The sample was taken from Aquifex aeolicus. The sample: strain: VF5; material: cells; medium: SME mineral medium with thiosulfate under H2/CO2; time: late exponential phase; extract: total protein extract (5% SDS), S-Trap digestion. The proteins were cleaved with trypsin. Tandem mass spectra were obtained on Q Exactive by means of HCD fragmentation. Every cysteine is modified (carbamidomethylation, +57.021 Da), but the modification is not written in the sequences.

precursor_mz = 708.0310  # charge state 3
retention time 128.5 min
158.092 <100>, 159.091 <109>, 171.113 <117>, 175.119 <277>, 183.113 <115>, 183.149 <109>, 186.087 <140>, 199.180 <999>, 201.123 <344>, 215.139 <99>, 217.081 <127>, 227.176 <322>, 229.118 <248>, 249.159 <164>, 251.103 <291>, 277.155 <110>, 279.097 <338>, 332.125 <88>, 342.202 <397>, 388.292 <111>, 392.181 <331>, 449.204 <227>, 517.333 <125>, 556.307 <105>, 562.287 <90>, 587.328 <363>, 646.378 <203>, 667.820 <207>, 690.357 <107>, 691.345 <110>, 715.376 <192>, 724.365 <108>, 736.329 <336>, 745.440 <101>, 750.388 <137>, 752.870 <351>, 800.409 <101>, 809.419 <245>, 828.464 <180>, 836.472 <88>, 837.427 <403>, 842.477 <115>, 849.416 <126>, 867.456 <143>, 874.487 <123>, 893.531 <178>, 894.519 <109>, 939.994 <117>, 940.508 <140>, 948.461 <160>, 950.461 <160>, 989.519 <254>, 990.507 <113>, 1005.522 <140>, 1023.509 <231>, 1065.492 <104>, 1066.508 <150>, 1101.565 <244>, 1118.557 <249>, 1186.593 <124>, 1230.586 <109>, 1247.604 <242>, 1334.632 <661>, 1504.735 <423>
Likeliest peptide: LLDYLGLSEEDEVEELKK
Confidence: 99%
PTMs: none
Chemical formula: C94H152N20O35
Precursor mass error: -0.8 ppm
Explained intensity: 60%
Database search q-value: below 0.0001
Fragment assignments:
| m/z | ion |
|---|---|
| 171.113 | int. LG |
| 183.113 | int. LS-H2O |
| 199.180 | a(2)+ |
| 201.123 | int. LS |
| 217.081 | int. SE |
| 227.176 | b(2)+ |
| 229.118 | int. LD |
| 249.159 | int. YL-CO |
| 251.103 | int. DY-CO |
| 277.155 | int. YL |
| 279.097 | int. DY |
| 342.202 | b(3)+ |
| 388.292 | y(3)+ |
| 392.181 | int. LDY |
| 449.204 | int. DYLG |
| 517.333 | y(4)+ |
| 646.378 | y(5)+ |
| 667.820 | y(11)++ |
| 724.365 | y(12)++ |
| 745.440 | y(6)+ |
| 752.870 | y(13)++ |
| 800.409 | y(14)-H2O++ |
| 809.419 | y(14)++ |
| 874.487 | y(7)+ |
| 948.461 | y(16)++ |
| 989.519 | y(8)+ |
| 1118.557 | y(9)+ |
| 1230.586 | b(11)-H2O+ |
| 1247.604 | y(10)+ |
| 1334.632 | y(11)+ |
| 1504.735 | y(13)+ |
Probable co-eluting peptide: DSFDTLSEMVDR [z=2] - y(1)+ 175.119, y(6)+ 736.329, y(7)+ 849.416, y(8)+ 950.461, y(9)+ 1065.492